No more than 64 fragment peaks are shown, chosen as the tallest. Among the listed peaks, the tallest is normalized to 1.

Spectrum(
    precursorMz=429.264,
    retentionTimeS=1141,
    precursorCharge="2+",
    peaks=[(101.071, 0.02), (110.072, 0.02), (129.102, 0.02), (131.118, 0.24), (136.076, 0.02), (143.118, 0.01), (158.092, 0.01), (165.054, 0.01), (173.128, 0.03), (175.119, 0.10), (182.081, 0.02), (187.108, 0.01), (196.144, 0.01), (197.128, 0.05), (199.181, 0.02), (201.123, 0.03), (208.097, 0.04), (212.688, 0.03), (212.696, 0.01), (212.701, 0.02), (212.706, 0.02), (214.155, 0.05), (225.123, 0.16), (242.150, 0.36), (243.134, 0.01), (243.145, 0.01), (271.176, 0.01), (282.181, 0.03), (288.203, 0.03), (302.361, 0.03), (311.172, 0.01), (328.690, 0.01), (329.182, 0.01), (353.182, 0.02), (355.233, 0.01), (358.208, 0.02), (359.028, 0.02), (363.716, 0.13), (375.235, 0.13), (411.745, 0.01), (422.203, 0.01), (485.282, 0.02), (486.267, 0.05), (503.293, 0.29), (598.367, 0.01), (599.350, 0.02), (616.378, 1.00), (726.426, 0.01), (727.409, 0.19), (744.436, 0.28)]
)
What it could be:
- IQIQSIR (confidence 99%)
Modifications: none
Chemical formula: C37H68N12O11
Calculated mass: 856.5131 Da
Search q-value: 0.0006
Observed mass: 856.513 Da
Order taken from the database: none
Labelled peaks:
101.07	immonium Q
158.09	y1-17
173.13	internal SI-28
175.12	y1
201.12	internal SI
214.16	a2
225.12	b2-17
242.15	b2
243.15	y4-18^2
271.18	y2-17
288.20	y2
311.17	internal IQS-18
329.18	internal IQS
355.23	b3
358.21	y3-17
363.72	y6-18^2
375.24	y3
485.28	y4-18
486.27	y4-17
503.29	y4
598.37	y5-18
599.35	y5-17
616.38	y5
726.43	y6-18
727.41	y6-17
744.44	y6

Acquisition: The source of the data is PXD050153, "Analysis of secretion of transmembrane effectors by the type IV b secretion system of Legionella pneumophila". Organism of origin: Legionella pneumophila. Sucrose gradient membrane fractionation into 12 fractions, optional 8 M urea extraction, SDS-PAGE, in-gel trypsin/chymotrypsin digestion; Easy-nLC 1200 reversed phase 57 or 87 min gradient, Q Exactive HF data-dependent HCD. Peptides were generated by digestion with trypsin. Acquired with HCD fragmentation.